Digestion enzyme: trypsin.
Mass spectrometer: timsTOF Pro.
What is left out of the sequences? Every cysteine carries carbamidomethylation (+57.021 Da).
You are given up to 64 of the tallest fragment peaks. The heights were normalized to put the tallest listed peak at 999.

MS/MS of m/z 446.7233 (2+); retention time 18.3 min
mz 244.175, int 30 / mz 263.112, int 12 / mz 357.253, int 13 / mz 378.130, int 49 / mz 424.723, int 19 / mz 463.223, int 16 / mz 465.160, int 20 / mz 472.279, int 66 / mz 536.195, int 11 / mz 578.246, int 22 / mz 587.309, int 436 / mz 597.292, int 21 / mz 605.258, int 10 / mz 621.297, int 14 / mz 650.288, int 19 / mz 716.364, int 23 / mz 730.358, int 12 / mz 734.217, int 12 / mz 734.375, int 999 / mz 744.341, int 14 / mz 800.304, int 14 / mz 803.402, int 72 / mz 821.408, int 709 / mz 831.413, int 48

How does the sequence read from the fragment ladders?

A precursor at m/z 446.7233 with charge 2+ means a neutral mass of 891.432 Da.

y series, C-terminal residue first, counted from water plus a proton (19.018):
y? 357.253: +338.235 = an open gap
y? 472.279: +115.026 = D
y? 587.309: +115.030 = D
y? 734.375: +147.066 = F
y? 821.408: +87.033 = S
Remaining mass between the last y ion and MH+: 71.03 = A

So far the sequence reads ASFDD<338.235>, with masses in place of the unread parts.

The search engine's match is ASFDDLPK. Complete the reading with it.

The gap of 338.235 is LPK, calculated 338.232.
Calculated mass 891.434 Da; observed 891.432 Da.

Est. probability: 99%
Matched peaks: y3 (357.253) | FDD internal (378.130) | y4 (472.279) | b5 (536.195) | y5 (587.309) | y6-H2O (716.364) | y6 (734.375) | y7-H2O (803.402) | y7 (821.408)